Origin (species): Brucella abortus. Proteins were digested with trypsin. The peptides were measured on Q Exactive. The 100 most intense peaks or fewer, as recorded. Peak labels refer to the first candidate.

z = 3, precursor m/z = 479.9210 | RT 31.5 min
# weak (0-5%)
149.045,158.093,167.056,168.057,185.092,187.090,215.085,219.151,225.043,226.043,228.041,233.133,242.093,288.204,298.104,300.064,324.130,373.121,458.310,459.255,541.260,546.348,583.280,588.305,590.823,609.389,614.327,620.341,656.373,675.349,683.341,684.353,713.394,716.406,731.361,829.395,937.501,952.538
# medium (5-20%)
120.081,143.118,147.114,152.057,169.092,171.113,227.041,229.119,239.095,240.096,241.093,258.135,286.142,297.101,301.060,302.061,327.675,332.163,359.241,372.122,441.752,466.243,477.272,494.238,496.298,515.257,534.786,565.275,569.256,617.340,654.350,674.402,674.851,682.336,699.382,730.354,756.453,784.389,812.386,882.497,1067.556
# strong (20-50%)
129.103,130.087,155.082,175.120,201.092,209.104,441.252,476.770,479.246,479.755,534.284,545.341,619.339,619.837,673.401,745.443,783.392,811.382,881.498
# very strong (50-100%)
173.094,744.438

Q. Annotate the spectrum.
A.
- 143.118: int. GL-CO
- 158.093: y1-NH3
- 171.113: int. GL
- 173.094: a2
- 175.120: y1
- 209.104: int. AH
- 229.119: int. LD
- 240.096: b3-H2O
- 286.142: int. GLD
- 288.204: y2
- 324.130: int. DAH
- 359.241: y3
- 441.252: y8 2+
- 441.752: y8 2+ isotope
- 458.310: y4
- 476.770: y9 2+
- 477.272: y9 2+ isotope
- 534.284: y10 2+
- 534.786: y10 2+ isotope
- 545.341: y5
- 546.348: y5 isotope
- 590.823: y11 2+
- 619.339: y12 2+
- 619.837: y12 2+ isotope
- 620.341: y12 2+ 2nd isotope
- 656.373: y6-NH3
- 673.401: y6
- 674.402: y6 isotope
- 674.851: y13-H2O 2+
- 675.349: y13-H2O 2+ isotope
- 744.438: y7
- 745.443: y7 isotope
- 881.498: y8
- 882.497: y8 isotope
- 952.538: y9
- 1067.556: y10

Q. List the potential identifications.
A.
#1 AEGLDAHAQSVAIR	99%

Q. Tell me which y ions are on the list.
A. y1, y2, y3, y4, y5, y6, y7, y8, y9, y10, y11 and y12.

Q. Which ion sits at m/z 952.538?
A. The ion observed at m/z 952.538 is y9. It represents the last 9 residues (AHAQSVAIR), charge 1+.

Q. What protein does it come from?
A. Histidinol dehydrogenase (hisD, Q57F99), residues 414 to 427.

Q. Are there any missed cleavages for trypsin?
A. None.